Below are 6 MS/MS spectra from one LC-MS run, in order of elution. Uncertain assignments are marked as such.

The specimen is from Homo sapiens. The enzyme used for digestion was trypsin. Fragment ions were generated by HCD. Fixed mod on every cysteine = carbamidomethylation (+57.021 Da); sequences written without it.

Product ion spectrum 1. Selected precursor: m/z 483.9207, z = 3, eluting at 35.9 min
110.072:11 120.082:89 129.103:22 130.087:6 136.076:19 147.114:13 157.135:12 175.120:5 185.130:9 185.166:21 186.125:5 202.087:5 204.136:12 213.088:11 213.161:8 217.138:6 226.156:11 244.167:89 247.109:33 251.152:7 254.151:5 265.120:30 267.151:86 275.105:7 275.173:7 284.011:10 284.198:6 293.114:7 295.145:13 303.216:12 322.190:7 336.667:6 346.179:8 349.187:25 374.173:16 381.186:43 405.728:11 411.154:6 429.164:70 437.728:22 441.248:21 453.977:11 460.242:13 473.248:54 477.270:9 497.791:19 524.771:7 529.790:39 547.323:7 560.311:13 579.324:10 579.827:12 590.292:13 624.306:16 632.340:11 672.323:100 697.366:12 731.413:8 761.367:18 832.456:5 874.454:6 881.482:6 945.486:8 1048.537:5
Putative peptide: EYVIALHM[Oxidation]TTAGK
Confidence in the match: 0.99
Formula: C64H104N16O20S
Calculated mass: 1448.7334 Da
Cleavages seen: 10 of 12
Order not fixed by the main ion series: E1-Y2
Annotated peaks: y1 +K (147.11), y2 +G (204.14), y3 +A (275.17), y5 +TT (477.27), y6 +M[Oxidation] (624.31), y7 +H (761.37), y7^2 (381.19), y8 +L (874.45), y8^2 (437.73), y9 +A (945.49), y9^2 (473.25), y10^2 +I (529.79), y11^2 +V (579.32), b2 +EY (293.11), y1-18 (129.10), y1-17 (130.09), y2-18 (186.13), y5-17 (460.24), y6-64 (560.31), y7-64 (697.37), y7-64^2 (349.19), y8-64^2 (405.73), y9-64^2 (441.25), y10-64^2 (497.79), y11-64^2 (547.32), b2-18 (275.11), b3-18 (374.17), a2 (265.12), int. VIA (284.20), int. ALH (322.19), Imm-H (110.07), Imm-Y (136.08), y11^2 13C (579.83)

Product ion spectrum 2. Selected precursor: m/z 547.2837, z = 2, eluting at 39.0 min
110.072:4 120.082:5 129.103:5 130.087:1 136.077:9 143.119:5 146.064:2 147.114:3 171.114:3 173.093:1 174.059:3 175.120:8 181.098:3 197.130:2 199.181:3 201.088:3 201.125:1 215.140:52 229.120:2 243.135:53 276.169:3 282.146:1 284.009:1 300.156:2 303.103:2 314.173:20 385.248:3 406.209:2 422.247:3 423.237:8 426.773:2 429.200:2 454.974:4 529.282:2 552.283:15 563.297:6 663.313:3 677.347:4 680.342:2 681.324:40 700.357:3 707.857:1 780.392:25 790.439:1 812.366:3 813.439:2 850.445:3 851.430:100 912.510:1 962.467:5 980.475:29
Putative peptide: IEAVQ[Deamidated]EFTR
Confidence in the match: 0.99
Formula: C48H76N12O17
Calculated mass: 1092.5451 Da
Cleavages seen: 8 of 8
Order not fixed by the main ion series: none
Annotated peaks: y1 +R (175.12), y2 +T (276.17), y3 +F (423.24), y4 +E (552.28), y5 +Q[Deamidated] (681.32), y6 +V (780.39), y7 +A (851.43), y8 +E (980.48), b2 +IE (243.14), b3 +A (314.17), y3-17 (406.21), y5-18 (663.31), y8-18 (962.47), a2 (215.14), int. AV-28 (143.12), int. AV (171.11), int. EA-28 (173.09), int. EA (201.09), int. VQ[Deamidated]-28 (201.13), int. VQ[Deamidated] (229.12), int. EAV-18 (282.15), int. EAV (300.16), int. EAVQ[Deamidated] (429.20), Imm-F (120.08)

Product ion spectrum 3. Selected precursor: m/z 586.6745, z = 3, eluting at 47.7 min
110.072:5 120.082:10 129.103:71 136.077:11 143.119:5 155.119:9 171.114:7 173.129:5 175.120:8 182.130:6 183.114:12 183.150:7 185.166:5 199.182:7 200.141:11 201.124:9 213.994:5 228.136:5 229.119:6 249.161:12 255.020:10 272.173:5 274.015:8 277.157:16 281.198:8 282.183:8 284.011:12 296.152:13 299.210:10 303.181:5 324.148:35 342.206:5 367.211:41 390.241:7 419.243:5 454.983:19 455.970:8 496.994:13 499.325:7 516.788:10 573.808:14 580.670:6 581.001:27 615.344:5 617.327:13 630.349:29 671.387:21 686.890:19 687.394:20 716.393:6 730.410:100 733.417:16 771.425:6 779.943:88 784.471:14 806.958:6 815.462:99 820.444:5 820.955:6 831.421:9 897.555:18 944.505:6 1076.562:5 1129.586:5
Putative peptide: KAVSLINAIDTGRFPR
Confidence in the match: 0.99
Formula: C78H132N24O22
Calculated mass: 1756.9948 Da
Cleavages seen: 11 of 15
Order not fixed by the main ion series: A8-D10, T11-R13
Annotated peaks: y1 +R (175.12), y2 +P (272.17), y3 +F (419.24), y6 +TGR (733.42), y6^2 (367.21), y9^2 +AID (516.79), y10^2 +N (573.81), y11^2 +I (630.35), y12^2 +L (686.89), y13^2 +S (730.41), y14^2 +V (779.94), y15^2 +A (815.46), b2 +KA (200.14), b3 +V (299.21), b5 +SL (499.33), y5-17 (615.34), y6-17 (716.39), y7-17 (831.42), y8-17 (944.51), y10-17 (1129.59), y14-17^2 (771.43), b2-18 (182.13), b2-17 (183.11), b3-18 (281.20), b3-17 (282.18), b8-18^2 (390.24), p-18^3 (580.67), p-17^3 (581.00), int. AV-28 (143.12), int. AV (171.11), int. SL-28 (173.13), int. SL (201.12), int. IN (228.14), int. ID (229.12), Imm-F (120.08), y12^2 13C (687.39)

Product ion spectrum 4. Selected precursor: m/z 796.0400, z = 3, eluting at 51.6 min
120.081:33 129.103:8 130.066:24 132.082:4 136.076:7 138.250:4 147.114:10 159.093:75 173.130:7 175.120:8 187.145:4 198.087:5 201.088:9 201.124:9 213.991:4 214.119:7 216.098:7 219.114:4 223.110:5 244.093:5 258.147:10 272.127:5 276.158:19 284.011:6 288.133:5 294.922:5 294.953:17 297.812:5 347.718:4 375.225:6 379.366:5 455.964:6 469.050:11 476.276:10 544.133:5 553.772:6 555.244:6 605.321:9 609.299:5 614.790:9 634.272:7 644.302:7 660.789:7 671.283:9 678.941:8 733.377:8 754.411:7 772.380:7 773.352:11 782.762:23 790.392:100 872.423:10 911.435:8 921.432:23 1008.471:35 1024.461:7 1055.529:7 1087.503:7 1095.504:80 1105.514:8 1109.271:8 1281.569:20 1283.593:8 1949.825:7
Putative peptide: Q[Deamidated]DKAEAFVNTWSSMGQETVEK
Confidence in the match: 0.70
Runners-up: QDKAEAFVN[Deamidated]TWSSMGQETVEK (0.25)
Annotated peaks for the leading candidate: y1 +K (147.11), y2 +E (276.16), y3 +V (375.23), y4 +T (476.28), y5 +E (605.32), y6 +Q (733.38), y7 +G (790.39), y8 +M (921.43), y9 +S (1008.47), y10 +S (1095.50), y11 +W (1281.57), b10 (1105.51), y1-18 (129.10), y2-18 (258.15), y2-17^2 (130.07), y7-18 (772.38), b5-18 (555.24), b7-18 (773.35), b8-18 (872.42), b10-18 (1087.50), int. TV-28 (173.13), int. NT-18 (198.09), int. AE (201.09), int. TV (201.12), int. VN (214.12), int. NT (216.10), int. AF (219.11), int. AEA (272.13), int. TW (288.13), Imm-F (120.08), Imm-W (159.09)

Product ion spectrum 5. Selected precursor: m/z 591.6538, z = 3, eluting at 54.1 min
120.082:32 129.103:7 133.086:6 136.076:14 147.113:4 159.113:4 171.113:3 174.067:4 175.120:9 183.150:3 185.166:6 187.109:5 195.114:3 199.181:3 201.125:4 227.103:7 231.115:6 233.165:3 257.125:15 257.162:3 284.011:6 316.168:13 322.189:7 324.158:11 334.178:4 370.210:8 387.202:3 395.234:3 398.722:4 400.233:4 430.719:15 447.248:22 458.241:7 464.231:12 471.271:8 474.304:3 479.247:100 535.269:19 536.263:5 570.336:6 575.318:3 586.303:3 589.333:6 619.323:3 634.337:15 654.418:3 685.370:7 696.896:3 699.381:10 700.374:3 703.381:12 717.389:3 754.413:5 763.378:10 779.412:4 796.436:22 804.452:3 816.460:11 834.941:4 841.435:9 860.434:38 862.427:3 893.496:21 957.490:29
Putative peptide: VSFLGAQLPPEVAAM[Oxidation]AR
Confidence in the match: 0.99
Formula: C79H129N21O23S
Calculated mass: 1771.9291 Da
Cleavages seen: 11 of 16
Order not fixed by the main ion series: V1-S2, L4-A6, A14-A16
Annotated peaks: y1 +R (175.12), y4 +AM[Oxidation]A (464.23), y5 +A (535.27), y6 +V (634.34), y7 +E (763.38), y8 +P (860.43), y8^2 (430.72), y9 +P (957.49), y9^2 (479.25), b2 +VS (187.11), b3 +F (334.18), b6 +LGA (575.32), b7 +Q (703.38), b8 +L (816.46), y4-64 (400.23), y5-64 (471.27), y6-64 (570.34), y7-64 (699.38), y8-64 (796.44), y8-64^2 (398.72), y9-64^2 (447.25), b3-18 (316.17), b7-18 (685.37), a2 (159.11), int. LG (171.11), int. PP (195.11), int. PE (227.10), int. GAQ (257.13), int. PPE (324.16), int. LGAQ (370.21), Imm-F (120.08)

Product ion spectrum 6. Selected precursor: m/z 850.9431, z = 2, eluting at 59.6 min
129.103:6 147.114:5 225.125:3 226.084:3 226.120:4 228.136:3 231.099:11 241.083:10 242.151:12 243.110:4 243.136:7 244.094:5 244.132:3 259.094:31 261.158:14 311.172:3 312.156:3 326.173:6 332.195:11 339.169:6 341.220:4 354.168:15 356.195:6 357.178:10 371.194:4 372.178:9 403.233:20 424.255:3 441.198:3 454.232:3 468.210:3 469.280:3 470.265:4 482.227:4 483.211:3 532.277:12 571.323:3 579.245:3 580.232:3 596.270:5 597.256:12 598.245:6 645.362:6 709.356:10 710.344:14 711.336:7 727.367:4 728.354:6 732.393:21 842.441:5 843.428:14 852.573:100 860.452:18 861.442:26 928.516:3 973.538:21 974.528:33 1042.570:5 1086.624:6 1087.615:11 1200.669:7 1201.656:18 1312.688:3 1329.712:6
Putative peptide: EELQN[Deamidated]LIQSLEAANK
Confidence in the match: 0.70
Runners-up: EELQ[Deamidated]NLIQSLEAANK (0.20)
Annotated peaks for the leading candidate: y1 +K (147.11), y2 +N (261.16), y3 +A (332.20), y4 +A (403.23), y5 +E (532.28), y6 +L (645.36), y7 +S (732.39), y8 +Q (860.45), y9 +I (973.54), y10 +L (1086.62), y11 +N[Deamidated] (1201.66), y12 +Q (1329.71), b2 +EE (259.09), b3 +L (372.18), b6 +QN[Deamidated]L (728.35), y1-18 (129.10), y2-17 (244.13), y8-17 (843.43), y12-17 (1312.69), b2-18 (241.08), b3-18 (354.17), b4-18 (482.23), b4-17 (483.21), b5-18 (597.26), b5-17 (598.25), b6-18 (710.34), a2 (231.10), int. EL-18 (225.13), int. LQ (242.15), int. EL (243.14), int. QN[Deamidated] (244.09), int. LQN[Deamidated] (357.18), int. ELQ (371.19), int. LQN[Deamidated]L (470.27)